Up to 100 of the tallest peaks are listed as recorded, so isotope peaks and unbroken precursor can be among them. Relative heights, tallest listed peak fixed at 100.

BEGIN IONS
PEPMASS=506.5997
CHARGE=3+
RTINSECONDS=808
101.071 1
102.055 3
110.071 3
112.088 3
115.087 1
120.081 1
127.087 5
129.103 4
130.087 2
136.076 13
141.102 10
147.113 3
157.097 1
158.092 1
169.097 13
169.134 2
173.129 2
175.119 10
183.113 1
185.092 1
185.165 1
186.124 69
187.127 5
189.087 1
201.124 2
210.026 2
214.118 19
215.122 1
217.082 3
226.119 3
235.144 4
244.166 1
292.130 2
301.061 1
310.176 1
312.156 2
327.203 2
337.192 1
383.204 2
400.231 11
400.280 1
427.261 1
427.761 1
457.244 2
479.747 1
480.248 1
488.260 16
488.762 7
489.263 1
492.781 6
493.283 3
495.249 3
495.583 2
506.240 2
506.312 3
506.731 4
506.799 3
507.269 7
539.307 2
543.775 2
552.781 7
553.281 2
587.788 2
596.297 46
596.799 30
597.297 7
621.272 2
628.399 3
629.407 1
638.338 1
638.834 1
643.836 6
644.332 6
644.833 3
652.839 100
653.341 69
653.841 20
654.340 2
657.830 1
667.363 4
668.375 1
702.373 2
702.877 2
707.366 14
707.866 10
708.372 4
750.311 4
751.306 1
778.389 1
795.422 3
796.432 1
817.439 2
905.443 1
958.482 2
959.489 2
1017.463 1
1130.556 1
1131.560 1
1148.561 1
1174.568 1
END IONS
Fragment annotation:
ion	m/z
y1	175.119
y3	400.231
y7 2+	488.260
y8 2+	552.781
y9 2+	596.297
y10 2+	652.839
y11 2+	702.373
b2	214.118
b3	327.203
y1-NH3	158.092
y3-NH3	383.204
y4-NH3	539.307
y5-NH3	667.363
y6-NH3	795.422
y7-NH3	958.482
y7-NH3 2+	479.747
y8-H2O 2+	543.775
y9-NH3	1174.568
y9-NH3 2+	587.788
y10-H2O 2+	643.836
y10-NH3 2+	644.332
b3-NH3	310.176
a2	186.124
int. LS-CO	173.129
int. LS-H2O	183.113
int. SE-CO	189.087
int. LS	201.124
int. SE	217.082
int. PQ	226.119
int. YQ	292.130
imm Q	101.071
imm E	102.055
imm R-NH3	112.088
imm Y	136.076
a2 iso1	187.127
b2 iso1	215.122
y7-NH3 2+ iso1	480.248
y7 2+ iso1	488.762
y7 2+ iso2	489.263
y8 2+ iso1	553.281
y9 2+ iso1	596.799
y9 2+ iso2	597.297
y10-NH3 2+ iso1	644.833
y10 2+ iso1	653.341
y10 2+ iso2	653.841
y10 2+ iso3	654.340
y11 2+ iso1	702.877
y6-NH3 iso1	796.432
y7-NH3 iso1	959.489
Rank 1: NVLSEYQQRPQR
Estimated probability: 0.99
Also possible: none close
Calculated mass: 1516.7746 Da
Mass error: +1.7 ppm
Share of listed intensity explained: 78%
Backbone bonds with an ion: 7 of 11
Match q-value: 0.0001
Source protein: Uridine phosphorylase 1 (UPP1, Q16831)
Residues: 286-297

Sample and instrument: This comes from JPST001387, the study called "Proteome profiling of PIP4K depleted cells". Sample from Homo sapiens. The protein sample was treated with trypsin for digestion. Instrument used: Q Exactive.